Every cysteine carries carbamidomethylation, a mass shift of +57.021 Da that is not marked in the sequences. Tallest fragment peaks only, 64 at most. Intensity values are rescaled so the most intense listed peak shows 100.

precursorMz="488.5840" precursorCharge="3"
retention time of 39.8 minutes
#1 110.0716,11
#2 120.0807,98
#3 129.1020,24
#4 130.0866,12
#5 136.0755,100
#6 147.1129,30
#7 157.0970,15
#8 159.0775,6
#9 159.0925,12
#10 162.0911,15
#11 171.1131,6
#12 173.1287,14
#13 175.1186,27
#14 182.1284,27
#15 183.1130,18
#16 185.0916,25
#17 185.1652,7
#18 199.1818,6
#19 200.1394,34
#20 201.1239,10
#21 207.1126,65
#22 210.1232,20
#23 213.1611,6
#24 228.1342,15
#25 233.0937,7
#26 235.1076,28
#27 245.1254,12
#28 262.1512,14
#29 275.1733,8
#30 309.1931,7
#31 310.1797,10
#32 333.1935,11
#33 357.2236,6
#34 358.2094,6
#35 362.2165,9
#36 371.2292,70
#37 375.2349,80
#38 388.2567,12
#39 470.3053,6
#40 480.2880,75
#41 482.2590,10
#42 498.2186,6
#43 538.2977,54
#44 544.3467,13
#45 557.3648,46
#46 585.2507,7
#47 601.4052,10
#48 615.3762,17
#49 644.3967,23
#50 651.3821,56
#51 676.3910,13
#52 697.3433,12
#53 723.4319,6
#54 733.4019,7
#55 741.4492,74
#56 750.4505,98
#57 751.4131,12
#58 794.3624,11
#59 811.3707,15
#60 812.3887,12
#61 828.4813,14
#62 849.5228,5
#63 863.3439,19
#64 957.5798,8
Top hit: (-18.01)-EKEESYDLILSR, probability 45% or none of these, probability 55%
Neutral mass: 1462.730 Da
Assignments:
136.0755,imm(Y)
175.1186,y1
185.0916,b3(2+)
245.1254,y2-NH3
262.1512,y2
357.2236,y3-H2O
358.2094,y3-NH3
375.2349,y3
470.3053,y4-H2O
498.2186,b4
585.2507,b5
601.4052,y5
863.3439,b7

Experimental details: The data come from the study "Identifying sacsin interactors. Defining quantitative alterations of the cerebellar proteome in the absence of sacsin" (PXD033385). Species in the dataset: Homo sapiens and Mus musculus. The sample: strain: C57BL/6; material: cerebellum; genotype: wild type; extract: whole tissue lysate (8 M urea); method: Orbitrap Exploris 480. Peptides were produced with trypsin as the protease. For these spectra the fragmentation method was HCD.